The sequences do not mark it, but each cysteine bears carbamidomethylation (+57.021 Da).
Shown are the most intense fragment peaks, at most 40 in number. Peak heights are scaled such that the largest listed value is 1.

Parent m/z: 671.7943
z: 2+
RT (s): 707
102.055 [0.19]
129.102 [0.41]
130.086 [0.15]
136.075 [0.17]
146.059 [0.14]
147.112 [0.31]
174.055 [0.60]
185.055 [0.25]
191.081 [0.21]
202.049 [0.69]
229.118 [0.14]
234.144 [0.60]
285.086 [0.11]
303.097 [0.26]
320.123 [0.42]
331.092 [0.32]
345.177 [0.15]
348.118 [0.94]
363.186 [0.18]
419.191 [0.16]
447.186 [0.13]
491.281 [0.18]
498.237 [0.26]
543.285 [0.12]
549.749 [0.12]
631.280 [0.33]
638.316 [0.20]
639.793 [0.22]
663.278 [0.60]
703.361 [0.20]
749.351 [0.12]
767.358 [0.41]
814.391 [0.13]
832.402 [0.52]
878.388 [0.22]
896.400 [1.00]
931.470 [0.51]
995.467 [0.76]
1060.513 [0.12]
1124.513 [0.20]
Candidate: W[Dioxidation]EVEEM[Oxidation]KESK
Posterior probability: 0.90
PTMs: dioxidation on W1 and oxidation on M6
Share of listed intensity explained: 74%
Bond coverage: 9 of 9
Protein: Calnexin (CANX, P27824)
Protein positions: 104-113
Neutral mass: 1341.574 Da
Order not shown by the fragments: none
Explained peaks: 102.055 -> E immonium, 129.102 -> y1-H2O, 130.086 -> y1-NH3, 147.112 -> y1, 191.081 -> a1, 229.118 -> int EV, 234.144 -> y2, 320.123 -> a2, 345.177 -> y3-H2O, 348.118 -> b2, 363.186 -> y3, 419.191 -> a3, 447.186 -> b3, 491.281 -> y4, 498.237 -> y8²⁺, 638.316 -> y5, 639.793 -> parent-CH4SO²⁺, 663.278 -> parent-NH3²⁺, 703.361 -> y6-CH4SO, 749.351 -> y6-H2O, 767.358 -> y6, 832.402 -> y7-CH4SO, 878.388 -> y7-H2O, 896.400 -> y7, 931.470 -> y8-CH4SO, 995.467 -> y8, 1060.513 -> y9-CH4SO, 1124.513 -> y9

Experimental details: Origin (species): Homo sapiens. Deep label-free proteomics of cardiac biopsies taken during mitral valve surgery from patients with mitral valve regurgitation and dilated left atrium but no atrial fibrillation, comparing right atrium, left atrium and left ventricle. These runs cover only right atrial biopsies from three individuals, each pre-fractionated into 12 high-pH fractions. Tissue homogenized, TCA precipitated, reduced/alkylated, Lys-C/trypsin in-solution digest, C18 SepPak desalting, high-pH reversed-phase prefractionation into 12 fractions; nano-LC C18 1 h gradient, Q Exactive HF, positive ESI, data-dependent Top12 HCD. Recorded for this sample: material: right atrium biopsy; clinical group: mitral valve regurgitation; fraction: 11. The peptides come from proteins digested with trypsin. Fragmented using HCD.